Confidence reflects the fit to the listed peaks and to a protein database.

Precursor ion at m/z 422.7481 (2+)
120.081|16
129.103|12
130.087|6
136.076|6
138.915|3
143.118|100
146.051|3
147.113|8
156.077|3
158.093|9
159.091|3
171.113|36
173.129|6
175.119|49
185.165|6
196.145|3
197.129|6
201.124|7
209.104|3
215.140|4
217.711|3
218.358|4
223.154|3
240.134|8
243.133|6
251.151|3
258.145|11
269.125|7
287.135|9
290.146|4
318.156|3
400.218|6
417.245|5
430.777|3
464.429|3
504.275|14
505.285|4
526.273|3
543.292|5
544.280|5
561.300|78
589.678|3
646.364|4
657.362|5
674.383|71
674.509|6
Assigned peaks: y1 +R (175.12); y3 +LE (417.25); y4 +S (504.28); y5 +G (561.30); y6 +L (674.38); b2 +AV (171.11); y1-NH3 (158.09); y2-NH3 (287.14); y3-NH3 (400.22); y5-H2O (543.29); y6-NH3 (657.36); a2 (143.12); SL-CO internal (173.13); SL internal (201.12); LE-CO internal (215.14); LGS-H2O internal (240.13); LE internal (243.13); LGS internal (258.15)
Leading candidate: AVLGSLER, probability 99%
Mods: none
Molecular formula: C36H65N11O12
Precursor error: +0.3 ppm
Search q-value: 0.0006
Protein match: Threonine--tRNA ligase (thrS, B4ETK6)
Residues: 513-520

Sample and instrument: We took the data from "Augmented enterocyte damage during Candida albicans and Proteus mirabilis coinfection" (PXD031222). The study's record names Candida albicans and Proteus mirabilis HI4320. Pellets were bead-beaten in SDS lysis buffer; supernatants were concentrated on C4 SPE. Proteins were reduced, alkylated, acetone-precipitated and digested with trypsin/LysC. Nano-LC on a 50 cm C18 column, positive ESI, Q Exactive HF data-dependent Top15 HCD, label-free. Digestion of the proteins employed trypsin. The mass spectrometer was Q Exactive HF.